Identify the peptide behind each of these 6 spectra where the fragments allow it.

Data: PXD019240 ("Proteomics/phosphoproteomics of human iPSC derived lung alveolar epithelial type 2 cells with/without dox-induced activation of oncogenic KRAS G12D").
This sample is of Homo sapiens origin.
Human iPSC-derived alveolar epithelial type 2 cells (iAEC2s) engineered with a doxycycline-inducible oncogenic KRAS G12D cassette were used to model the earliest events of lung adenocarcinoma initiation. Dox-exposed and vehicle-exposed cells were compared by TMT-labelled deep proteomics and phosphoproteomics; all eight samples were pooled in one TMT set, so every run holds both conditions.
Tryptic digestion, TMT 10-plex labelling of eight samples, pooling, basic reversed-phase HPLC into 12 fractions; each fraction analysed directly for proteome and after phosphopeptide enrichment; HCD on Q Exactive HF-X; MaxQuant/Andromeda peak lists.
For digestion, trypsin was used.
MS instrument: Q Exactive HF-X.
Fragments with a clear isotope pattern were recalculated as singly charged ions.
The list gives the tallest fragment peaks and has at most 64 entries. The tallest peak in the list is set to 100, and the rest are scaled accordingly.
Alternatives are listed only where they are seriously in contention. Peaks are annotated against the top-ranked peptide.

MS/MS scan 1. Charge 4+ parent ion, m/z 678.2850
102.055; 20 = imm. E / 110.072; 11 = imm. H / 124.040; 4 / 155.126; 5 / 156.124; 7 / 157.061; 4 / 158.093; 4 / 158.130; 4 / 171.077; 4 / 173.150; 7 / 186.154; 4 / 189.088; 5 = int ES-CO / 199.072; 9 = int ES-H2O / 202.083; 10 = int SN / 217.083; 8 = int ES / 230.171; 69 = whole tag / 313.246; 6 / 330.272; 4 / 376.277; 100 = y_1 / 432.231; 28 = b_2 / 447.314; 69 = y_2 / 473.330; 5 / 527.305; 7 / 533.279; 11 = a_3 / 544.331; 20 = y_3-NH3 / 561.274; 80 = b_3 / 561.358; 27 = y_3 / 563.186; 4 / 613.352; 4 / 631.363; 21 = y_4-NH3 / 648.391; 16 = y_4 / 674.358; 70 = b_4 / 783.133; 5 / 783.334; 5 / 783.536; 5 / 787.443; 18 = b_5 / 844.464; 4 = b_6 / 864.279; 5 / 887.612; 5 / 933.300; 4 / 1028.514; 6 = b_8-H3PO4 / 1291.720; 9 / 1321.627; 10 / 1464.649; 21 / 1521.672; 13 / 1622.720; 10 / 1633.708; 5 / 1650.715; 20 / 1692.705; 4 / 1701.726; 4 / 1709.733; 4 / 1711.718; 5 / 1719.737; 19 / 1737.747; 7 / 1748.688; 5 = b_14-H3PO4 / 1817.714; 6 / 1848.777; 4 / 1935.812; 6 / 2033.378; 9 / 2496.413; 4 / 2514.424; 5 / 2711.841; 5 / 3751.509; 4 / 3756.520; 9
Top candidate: [TMT6plex]-SDELLGS[Phospho]DDS[Phospho]HDGESESNAK[TMT6plex], moderate; else [TMT6plex]-SDELLGSDDS[Phospho]HDGES[Phospho]ESNAK[TMT6plex], very weak; else [TMT6plex]-SDELLGS[Phospho]DDSHDGES[Phospho]ESNAK[TMT6plex], very weak
Organism: Homo sapiens

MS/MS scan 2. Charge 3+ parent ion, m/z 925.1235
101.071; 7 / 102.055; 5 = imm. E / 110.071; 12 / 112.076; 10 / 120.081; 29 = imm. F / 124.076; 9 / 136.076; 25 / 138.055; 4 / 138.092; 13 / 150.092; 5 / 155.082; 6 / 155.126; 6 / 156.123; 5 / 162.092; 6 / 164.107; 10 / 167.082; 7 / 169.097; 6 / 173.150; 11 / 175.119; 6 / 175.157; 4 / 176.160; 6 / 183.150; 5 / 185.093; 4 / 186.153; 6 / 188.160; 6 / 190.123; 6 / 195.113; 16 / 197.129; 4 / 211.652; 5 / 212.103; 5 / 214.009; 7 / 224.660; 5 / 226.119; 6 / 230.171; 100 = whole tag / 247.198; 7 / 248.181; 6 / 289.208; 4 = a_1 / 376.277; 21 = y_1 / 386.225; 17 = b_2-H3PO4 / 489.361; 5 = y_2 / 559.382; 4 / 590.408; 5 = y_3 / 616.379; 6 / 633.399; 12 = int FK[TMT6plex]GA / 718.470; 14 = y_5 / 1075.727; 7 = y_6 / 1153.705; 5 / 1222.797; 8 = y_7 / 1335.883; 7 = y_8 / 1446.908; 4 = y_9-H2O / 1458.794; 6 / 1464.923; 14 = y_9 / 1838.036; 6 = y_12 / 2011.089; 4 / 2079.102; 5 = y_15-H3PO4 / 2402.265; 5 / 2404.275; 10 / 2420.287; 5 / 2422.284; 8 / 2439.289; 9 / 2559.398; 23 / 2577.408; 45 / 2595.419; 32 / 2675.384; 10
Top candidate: [TMT6plex]-SS[Phospho]LS[Phospho]GDEEDELFK[TMT6plex]GATLK[TMT6plex], moderate; else [TMT6plex]-S[Phospho]SLS[Phospho]GDEEDELFK[TMT6plex]GATLK[TMT6plex], very weak
Organism: Homo sapiens

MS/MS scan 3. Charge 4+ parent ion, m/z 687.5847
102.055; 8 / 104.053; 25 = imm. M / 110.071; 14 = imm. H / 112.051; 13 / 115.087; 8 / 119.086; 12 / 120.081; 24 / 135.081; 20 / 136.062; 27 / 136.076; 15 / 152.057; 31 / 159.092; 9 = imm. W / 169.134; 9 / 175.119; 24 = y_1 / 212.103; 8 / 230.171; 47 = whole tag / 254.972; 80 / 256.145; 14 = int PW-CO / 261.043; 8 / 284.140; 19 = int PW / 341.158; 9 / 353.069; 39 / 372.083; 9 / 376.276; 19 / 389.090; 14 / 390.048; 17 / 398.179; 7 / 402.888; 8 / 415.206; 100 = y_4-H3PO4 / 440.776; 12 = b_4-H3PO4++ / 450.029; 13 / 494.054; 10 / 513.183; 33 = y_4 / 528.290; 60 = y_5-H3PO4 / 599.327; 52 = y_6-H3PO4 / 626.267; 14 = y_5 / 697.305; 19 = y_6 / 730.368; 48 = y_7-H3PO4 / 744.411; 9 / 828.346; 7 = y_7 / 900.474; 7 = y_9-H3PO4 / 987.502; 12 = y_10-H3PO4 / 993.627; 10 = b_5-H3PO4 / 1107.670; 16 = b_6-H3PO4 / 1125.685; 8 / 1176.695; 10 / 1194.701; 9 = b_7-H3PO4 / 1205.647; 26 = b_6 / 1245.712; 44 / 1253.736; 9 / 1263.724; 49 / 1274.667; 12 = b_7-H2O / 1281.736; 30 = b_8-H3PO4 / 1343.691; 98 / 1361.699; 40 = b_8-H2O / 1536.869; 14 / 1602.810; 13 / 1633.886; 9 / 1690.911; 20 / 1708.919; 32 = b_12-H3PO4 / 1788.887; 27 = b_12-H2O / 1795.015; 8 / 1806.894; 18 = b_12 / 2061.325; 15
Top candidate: [TMT6plex]-HK[TMT6plex]SS[Phospho]LNSSPWSGLMALGNS[Phospho]R, weak; else [TMT6plex]-HK[TMT6plex]S[Phospho]SLNSSPWSGLMALGNS[Phospho]R, weak
Organism: Homo sapiens

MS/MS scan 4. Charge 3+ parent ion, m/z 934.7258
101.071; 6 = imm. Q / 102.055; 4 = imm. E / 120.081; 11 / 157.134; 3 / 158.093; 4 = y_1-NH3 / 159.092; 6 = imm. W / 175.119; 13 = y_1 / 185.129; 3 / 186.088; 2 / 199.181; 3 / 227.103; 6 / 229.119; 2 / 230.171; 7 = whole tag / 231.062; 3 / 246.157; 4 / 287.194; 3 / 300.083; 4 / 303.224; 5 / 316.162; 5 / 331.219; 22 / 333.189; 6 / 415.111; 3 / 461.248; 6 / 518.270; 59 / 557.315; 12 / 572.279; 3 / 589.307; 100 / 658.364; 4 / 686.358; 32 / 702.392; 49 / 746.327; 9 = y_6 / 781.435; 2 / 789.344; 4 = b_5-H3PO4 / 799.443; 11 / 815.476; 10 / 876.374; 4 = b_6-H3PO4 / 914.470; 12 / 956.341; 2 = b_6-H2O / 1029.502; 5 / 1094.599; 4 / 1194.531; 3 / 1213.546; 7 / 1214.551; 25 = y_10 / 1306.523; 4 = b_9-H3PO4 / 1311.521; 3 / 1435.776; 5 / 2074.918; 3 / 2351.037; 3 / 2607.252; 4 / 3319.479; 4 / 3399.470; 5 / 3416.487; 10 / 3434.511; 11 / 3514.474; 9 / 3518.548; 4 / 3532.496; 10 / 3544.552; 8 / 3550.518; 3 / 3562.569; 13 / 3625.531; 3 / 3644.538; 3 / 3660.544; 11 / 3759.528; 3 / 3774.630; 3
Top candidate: [TMT6plex]-C[Carbamidomethyl]SDS[Phospho]QSWEDIAPEIEPC[Carbamidomethyl]AENR, weak; else [TMT6plex]-C[Carbamidomethyl]S[Phospho]DSQSWEDIAPEIEPC[Carbamidomethyl]AENR, very weak; else [TMT6plex]-C[Carbamidomethyl]SDSQS[Phospho]WEDIAPEIEPC[Carbamidomethyl]AENR, very weak
Organism: Homo sapiens

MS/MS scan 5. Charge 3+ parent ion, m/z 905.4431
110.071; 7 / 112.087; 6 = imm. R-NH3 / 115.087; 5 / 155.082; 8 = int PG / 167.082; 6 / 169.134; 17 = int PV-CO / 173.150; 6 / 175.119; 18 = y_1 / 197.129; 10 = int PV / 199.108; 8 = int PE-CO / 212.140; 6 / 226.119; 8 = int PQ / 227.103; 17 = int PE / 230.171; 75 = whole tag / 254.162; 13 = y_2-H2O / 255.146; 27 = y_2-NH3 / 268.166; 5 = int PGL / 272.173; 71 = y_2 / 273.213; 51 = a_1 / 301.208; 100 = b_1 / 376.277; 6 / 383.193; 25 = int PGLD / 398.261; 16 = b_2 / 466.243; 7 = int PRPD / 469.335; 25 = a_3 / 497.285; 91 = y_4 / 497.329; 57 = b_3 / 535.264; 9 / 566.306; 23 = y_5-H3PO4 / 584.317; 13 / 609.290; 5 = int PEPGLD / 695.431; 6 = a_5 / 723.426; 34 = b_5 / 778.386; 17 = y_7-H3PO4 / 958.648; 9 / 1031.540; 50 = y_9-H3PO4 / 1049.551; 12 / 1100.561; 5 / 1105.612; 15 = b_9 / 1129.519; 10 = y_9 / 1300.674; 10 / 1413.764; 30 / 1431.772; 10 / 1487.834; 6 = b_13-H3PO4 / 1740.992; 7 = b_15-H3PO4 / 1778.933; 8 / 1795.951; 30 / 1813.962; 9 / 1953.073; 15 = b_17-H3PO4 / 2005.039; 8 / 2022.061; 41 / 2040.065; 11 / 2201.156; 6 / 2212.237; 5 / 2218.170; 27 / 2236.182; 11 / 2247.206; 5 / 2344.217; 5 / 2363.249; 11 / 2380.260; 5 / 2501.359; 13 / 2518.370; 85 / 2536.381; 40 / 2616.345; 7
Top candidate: [TMT6plex]-APVPEPGLDLSLS[Phospho]PRPDS[Phospho]PQPR, strong
Organism: Homo sapiens
Order not shown by the fragments: P4-E5, P6-D9, L10-S13, P14-S18, P19-Q20

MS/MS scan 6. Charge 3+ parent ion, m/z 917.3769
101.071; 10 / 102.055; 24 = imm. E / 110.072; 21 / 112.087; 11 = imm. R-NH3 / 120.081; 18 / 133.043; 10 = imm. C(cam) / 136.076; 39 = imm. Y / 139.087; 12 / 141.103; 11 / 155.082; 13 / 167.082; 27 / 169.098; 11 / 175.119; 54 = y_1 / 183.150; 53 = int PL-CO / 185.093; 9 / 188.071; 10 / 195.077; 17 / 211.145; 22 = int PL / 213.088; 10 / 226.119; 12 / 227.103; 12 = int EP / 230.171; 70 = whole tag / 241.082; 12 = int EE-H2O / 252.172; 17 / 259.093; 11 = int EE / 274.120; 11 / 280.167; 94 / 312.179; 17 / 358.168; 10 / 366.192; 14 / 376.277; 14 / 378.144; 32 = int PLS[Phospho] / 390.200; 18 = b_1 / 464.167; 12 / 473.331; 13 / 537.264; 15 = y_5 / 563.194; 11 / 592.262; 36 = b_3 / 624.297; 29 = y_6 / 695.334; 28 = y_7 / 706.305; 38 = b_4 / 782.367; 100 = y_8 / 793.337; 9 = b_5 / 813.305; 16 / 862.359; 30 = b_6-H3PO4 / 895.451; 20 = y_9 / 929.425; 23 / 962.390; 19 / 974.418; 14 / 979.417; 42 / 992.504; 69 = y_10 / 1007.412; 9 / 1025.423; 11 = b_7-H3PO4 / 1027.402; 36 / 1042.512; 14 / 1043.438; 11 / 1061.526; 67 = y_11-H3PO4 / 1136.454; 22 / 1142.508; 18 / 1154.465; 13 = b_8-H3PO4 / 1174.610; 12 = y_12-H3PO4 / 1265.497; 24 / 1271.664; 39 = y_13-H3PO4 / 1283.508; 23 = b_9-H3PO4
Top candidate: [TMT6plex]-C[Carbamidomethyl]SDNSS[Phospho]YEEPLS[Phospho]PISASSSTSR, strong; else [TMT6plex]-C[Carbamidomethyl]SDNS[Phospho]SYEEPLS[Phospho]PISASSSTSR, very weak
Organism: Homo sapiens
Order not shown by the fragments: S2-D3, S6-S12, S18-S21